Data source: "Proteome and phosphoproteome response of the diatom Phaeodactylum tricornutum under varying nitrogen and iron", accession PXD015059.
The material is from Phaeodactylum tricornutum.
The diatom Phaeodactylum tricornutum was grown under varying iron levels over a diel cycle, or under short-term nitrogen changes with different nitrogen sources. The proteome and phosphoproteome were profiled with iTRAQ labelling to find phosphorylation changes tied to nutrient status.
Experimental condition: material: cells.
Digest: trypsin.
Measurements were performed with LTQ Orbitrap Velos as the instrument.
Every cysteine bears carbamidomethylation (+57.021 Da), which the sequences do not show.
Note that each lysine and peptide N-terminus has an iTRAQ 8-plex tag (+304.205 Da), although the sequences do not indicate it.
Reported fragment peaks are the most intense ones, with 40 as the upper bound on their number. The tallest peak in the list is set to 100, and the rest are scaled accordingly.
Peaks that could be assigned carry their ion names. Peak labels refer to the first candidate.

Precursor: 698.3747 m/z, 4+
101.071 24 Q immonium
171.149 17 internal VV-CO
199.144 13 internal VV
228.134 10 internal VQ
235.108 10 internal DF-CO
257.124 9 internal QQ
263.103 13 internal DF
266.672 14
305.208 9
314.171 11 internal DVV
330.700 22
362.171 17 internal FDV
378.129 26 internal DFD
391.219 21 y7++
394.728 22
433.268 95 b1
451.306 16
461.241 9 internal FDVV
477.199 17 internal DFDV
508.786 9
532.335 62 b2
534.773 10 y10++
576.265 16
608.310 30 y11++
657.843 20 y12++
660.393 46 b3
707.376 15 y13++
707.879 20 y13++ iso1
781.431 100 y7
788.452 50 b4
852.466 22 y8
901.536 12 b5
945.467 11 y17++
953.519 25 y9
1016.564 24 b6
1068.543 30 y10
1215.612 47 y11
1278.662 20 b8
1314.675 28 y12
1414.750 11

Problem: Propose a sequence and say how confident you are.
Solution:
* QVQQLDFDVVVFDTAPTGHTLR, probability 0.99

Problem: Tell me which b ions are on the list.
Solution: b1, b2, b3, b4, b5, b6 and b8.

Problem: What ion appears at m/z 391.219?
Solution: The ion y7++ gives the peak at m/z 391.219; it corresponds to the last 7 residues (PTGHTLR), charge 2+.

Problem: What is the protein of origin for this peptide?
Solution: ArsA/GET3 Anion-transporting ATPase-like domain-containing protein (PTTT1_LOCUS19821, A0A8J9X475), residues 83 to 104.